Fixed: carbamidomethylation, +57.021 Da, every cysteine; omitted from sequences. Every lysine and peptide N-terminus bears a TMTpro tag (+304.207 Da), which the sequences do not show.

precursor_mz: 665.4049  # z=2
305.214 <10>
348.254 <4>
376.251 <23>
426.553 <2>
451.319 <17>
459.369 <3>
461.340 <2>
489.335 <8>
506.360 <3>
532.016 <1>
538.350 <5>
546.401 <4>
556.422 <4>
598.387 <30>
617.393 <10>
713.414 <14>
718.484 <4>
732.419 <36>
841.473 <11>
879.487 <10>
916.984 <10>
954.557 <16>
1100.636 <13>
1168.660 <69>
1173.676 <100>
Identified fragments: 305.214 (cleaved tag), 348.254 (a1+), 376.251 (b1+), 451.319 (y1+), 461.340 (a2+), 489.335 (b2+), 598.387 (y2+), 617.393 (b4+), 713.414 (y3+), 732.419 (b5+), 841.473 (y5+), 879.487 (b6+), 954.557 (y6+)
Assignment: ALGADFK
Certainty: possible, 55%
Next best: ALGDAFK (unlikely, 20%); something unlisted (unlikely, 25%)
The order of two neighbouring residues is in doubt.

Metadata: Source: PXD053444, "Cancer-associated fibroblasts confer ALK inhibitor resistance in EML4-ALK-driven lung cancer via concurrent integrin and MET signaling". Source organism: Homo sapiens. Urea lysis, reduction/alkylation, Lys-C digestion, TMTpro 16-plex labelling, pooling, high-pH reversed-phase fractionation into 24 concatenated fractions; nanoLC C18 120-min gradient, Q Exactive HF-X, top-20 DDA. Conditions of this sample: run type: fraction series; extract: whole proteome (no phospho-enrichment); tmt channels: vehicle (DMSO) or ALK inhibitor (AL1), monoculture or coculture with fibroblasts, 4 replicates each; fraction: 18.